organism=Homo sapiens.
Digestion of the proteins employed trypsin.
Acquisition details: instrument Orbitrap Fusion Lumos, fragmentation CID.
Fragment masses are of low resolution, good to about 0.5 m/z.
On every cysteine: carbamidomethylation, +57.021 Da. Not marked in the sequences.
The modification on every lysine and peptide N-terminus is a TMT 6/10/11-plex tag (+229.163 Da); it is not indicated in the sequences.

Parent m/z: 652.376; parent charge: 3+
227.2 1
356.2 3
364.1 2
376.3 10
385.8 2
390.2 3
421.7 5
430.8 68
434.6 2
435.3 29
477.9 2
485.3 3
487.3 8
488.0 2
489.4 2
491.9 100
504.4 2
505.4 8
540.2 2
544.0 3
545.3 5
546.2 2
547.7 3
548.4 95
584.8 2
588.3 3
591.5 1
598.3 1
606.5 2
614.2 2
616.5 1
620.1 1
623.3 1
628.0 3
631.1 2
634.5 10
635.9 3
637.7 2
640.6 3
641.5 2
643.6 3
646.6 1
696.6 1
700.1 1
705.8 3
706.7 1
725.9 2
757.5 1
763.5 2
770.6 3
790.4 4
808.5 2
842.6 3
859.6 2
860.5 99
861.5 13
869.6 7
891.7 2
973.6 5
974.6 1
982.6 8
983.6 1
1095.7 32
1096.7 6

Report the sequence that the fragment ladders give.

The uncharged mass of the precursor at m/z 652.376 (3+) is 1954.106 Da.

y series (read from the C-terminus; start 19.018, water plus a proton):
y1 376.3: +357.3 = K(+229.16)
y2 505.4: +129.1 = E
y3 634.5: +129.1 = E
y4 763.5: +129.0 = E
y5 860.5: +97.0 = P
y6 973.6: +113.1 = L/I
MH+ exceeds the last y ion by 981.5, corresponding to a gap (residues unknown)

b series | from N-terminus | start H+ (1.007):
b? 545.3: +544.3 = possibly E + W, after taking off the terminal +229.16 (order not shown)
b? 770.6: +225.3 = possibly P + Q (order not shown)
b? 869.6: +99.0 = V
b? 982.6: +113.0 = L/I
b? 1095.7: +113.1 = L/I

These singly charged ions give only part of the sequence: (544.3 Da)(225.3 Da)VLLPEEEK. Mass does not tell L from I, so L stands for either.

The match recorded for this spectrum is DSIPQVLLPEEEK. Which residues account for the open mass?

[TMT6plex]-DSI accounts for the 544.3 gap (calc. 544.306).
PQ accounts for the 225.3 gap (calc. 225.111).
Calculated mass 1954.103 Da; observed 1954.106 Da.

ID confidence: 99%
Fragment annotation:
y1: 376.3
y2: 505.4
y3: 634.5
y4: 763.5
y5: 860.5
y5(2+): 430.8
y6: 973.6
y6(2+): 487.3
y7(2+): 544.0
b3: 545.3
b5: 770.6
b6: 869.6
b6(2+): 435.3
b7: 982.6
b7(2+): 491.9
b8: 1095.7
b8(2+): 548.4
b12(2+): 790.4
y5-H2O: 842.6
b3 isotope: 546.2
y5 isotope: 861.5
y6 isotope: 974.6
b7 isotope: 983.6
b8 isotope: 1096.7